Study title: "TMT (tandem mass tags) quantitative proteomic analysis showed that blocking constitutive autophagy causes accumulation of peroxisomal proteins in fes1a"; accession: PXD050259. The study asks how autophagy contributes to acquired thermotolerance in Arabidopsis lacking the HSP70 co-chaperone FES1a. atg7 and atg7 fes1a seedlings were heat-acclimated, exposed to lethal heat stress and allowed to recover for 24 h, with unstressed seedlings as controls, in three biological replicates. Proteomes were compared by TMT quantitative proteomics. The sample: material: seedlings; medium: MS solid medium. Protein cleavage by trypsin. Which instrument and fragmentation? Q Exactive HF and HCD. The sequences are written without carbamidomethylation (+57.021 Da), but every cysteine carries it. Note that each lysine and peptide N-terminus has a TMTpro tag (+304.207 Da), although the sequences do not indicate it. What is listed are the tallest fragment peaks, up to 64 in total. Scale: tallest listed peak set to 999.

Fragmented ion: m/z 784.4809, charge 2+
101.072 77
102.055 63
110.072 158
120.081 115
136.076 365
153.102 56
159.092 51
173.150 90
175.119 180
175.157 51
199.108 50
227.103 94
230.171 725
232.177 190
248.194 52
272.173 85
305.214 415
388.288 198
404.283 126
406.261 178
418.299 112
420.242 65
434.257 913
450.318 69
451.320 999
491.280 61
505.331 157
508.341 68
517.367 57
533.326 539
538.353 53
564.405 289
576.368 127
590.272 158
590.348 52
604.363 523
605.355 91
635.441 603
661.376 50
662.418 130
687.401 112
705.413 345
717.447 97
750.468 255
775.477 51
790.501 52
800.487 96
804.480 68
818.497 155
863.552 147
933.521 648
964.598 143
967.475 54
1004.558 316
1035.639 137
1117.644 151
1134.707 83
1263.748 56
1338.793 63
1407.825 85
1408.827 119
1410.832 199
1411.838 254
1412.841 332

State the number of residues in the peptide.
A total of 9 residues.

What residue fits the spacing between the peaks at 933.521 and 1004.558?
Taking the difference yields 71.037, in agreement with alanine (A), residue mass 71.037.

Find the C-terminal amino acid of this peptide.
K, lysine.

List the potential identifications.
EVATLDALK (0.99)

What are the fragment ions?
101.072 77 ?
102.055 63 E immonium
110.072 158 ?
120.081 115 ?
136.076 365 ?
153.102 56 ?
159.092 51 ?
173.150 90 ?
175.119 180 ?
175.157 51 ?
199.108 50 ?
227.103 94 ?
230.171 725 ?
232.177 190 ?
248.194 52 ?
272.173 85 ?
305.214 415 tag ion
388.288 198 ?
404.283 126 ?
406.261 178 a1
418.299 112 ?
420.242 65 ?
434.257 913 b1
450.318 69 ?
451.320 999 y1
491.280 61 ?
505.331 157 a2
508.341 68 ?
517.367 57 ?
533.326 539 b2
538.353 53 ?
564.405 289 y2
576.368 127 a3
590.272 158 ?
590.348 52 ?
604.363 523 b3
605.355 91 ?
635.441 603 y3
661.376 50 ?
662.418 130 ?
687.401 112 b4-H2O
705.413 345 b4
717.447 97 ?
750.468 255 y4
775.477 51 parent-H2O(2+)
790.501 52 a5
800.487 96 b5-H2O
804.480 68 ?
818.497 155 b5
863.552 147 y5
933.521 648 b6
964.598 143 y6
967.475 54 ?
1004.558 316 b7
1035.639 137 y7
1117.644 151 b8
1134.707 83 y8
1263.748 56 ?
1338.793 63 ?
1407.825 85 ?
1408.827 119 ?
1410.832 199 ?
1411.838 254 ?
1412.841 332 ?

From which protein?
Large ribosomal subunit protein eL27y (RPL27B, Q8LCL3), residues 93 to 101.

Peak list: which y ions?
y1, y2, y3, y4, y5, y6, y7 and y8.

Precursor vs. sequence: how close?
-0.4 ppm, based on a calculated m/z of 784.4812.

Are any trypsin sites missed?
No missed cleavages.